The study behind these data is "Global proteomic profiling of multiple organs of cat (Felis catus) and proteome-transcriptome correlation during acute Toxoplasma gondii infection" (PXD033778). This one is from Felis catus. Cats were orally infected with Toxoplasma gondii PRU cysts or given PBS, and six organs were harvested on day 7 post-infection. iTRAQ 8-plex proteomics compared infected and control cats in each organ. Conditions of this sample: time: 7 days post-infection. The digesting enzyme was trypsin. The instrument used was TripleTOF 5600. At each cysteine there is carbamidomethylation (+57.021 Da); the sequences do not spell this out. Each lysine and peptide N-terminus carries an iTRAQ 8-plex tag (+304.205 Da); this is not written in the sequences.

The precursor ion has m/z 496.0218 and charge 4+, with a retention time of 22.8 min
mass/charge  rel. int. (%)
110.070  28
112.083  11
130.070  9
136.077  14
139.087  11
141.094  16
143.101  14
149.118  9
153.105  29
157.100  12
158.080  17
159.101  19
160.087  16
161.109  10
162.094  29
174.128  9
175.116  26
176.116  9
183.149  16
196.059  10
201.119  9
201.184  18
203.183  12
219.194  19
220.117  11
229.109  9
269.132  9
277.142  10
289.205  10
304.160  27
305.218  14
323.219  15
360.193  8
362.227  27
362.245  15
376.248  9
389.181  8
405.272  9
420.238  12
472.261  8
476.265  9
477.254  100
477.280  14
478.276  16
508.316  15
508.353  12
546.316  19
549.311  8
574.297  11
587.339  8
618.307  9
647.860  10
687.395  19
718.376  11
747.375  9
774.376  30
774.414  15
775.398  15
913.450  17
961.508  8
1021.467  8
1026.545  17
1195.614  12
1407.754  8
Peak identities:
175.116	y1 +R
304.160	y2 +E
774.376	y6
1195.614	y9 +QHR
1407.754	y11 +IV
477.254	b2 +GD
687.395	b4 +PI
913.450	y7-NH3
546.316	a3
478.276	internal IVQH
110.070	H immonium
Call: GDPIVQHRPMLEER 0.99
Modifications: only the fixed ones
Monoisotopic mass: 1980.0518 Da
Error: +3.2 ppm
Backbone bonds with an ion: 7 of 13
Protein: Signal transducer and activator of transcription (STAT3, A0ABI7ZCK2)
Protein's organism: Felis catus
Observed mass: 1980.058 Da